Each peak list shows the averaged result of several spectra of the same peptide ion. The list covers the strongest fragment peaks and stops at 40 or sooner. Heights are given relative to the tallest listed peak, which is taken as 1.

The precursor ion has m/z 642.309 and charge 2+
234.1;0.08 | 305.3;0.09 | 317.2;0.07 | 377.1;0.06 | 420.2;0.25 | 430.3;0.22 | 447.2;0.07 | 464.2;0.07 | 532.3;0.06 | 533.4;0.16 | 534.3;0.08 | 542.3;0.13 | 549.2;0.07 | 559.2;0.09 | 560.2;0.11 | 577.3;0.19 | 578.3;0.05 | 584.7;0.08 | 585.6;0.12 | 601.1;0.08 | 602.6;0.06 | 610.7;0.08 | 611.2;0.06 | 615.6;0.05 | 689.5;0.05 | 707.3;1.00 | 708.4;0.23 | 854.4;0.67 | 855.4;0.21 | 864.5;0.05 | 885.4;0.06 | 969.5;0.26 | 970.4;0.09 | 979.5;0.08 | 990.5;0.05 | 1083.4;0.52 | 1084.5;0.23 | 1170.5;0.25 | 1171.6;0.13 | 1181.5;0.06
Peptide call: ISNDFSSIDASK
Conf.: high
Chemical formula: C54H86N14O22
Intensity explained: 83%
Protein match: Diphthine methyltransferase (rrt2, O74865)
Position in protein: 277-288
Organism: Schizosaccharomyces pombe
Assigned peaks: 234.1 (y2); 305.3 (y3); 420.2 (y4); 533.4 (y5); 707.3 (y7); 854.4 (y8); 969.5 (y9); 1083.4 (y10); 542.3 (y10^2); 1170.5 (y11); 430.3 (b4); 577.3 (b5); 864.5 (b8); 979.5 (b9); 689.5 (y7-18); 559.2 (b5-18); 560.2 (b5-17); 549.2 (a5); 578.3 (b5 13C); 708.4 (y7 13C); 855.4 (y8 13C); 970.4 (y9 13C); 1084.5 (y10 13C); 1171.6 (y11 13C)

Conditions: The biological source of the sample is Schizosaccharomyces pombe. The fragmentation method was CID. Fragment masses are of low resolution, good to about 0.5 m/z.